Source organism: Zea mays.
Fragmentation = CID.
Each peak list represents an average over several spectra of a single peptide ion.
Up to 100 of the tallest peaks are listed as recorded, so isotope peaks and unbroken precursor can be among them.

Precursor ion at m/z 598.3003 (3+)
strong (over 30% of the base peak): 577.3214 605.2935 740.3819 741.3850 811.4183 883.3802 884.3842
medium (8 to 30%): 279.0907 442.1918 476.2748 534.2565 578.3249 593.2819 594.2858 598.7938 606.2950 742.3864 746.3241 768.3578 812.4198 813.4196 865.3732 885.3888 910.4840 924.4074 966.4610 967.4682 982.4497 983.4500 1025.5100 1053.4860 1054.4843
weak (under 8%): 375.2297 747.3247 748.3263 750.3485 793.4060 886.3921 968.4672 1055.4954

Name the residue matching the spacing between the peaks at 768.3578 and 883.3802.
Spacing 115.0224 -> aspartate (D), residue mass 115.0269.

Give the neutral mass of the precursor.
(m/z − 1.00728) × 3 = 1791.879 Da.

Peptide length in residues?
A total of 16 residues.

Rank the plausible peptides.
HPGLEAYDVAYTTTVR
Certainty: 99%

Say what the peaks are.
375.2297 is y3, 476.2748 is y4, 577.3214 is y5, 740.3819 is y6, 811.4183 is y7, 910.4840 is y8, 1025.5100 is y9, 534.2565 is b5, 605.2935 is b6, 768.3578 is b7, 883.3802 is b8, 442.1918 is b8^2, 982.4497 is b9, 1053.4860 is b10, 793.4060 is y7-H2O, 750.3485 is b7-H2O, 865.3732 is b8-H2O, 279.0907 is YD internal, 578.3249 is y5 13C, 606.2950 is b6 13C, 741.3850 is y6 13C, 742.3864 is y6 13C2, 812.4198 is y7 13C, 813.4196 is y7 13C2, 884.3842 is b8 13C, 885.3888 is b8 13C2, 886.3921 is b8 13C3, 983.4500 is b9 13C, 1054.4843 is b10 13C, 1055.4954 is b10 13C2

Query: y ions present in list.
y3, y4, y5, y6, y7, y8 and y9.

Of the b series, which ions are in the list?
b5, b6, b7, b8, b9 and b10.

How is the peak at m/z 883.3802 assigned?
Peak m/z 883.3802 -> b8: the first 8 residues (HPGLEAYD), charge 1+.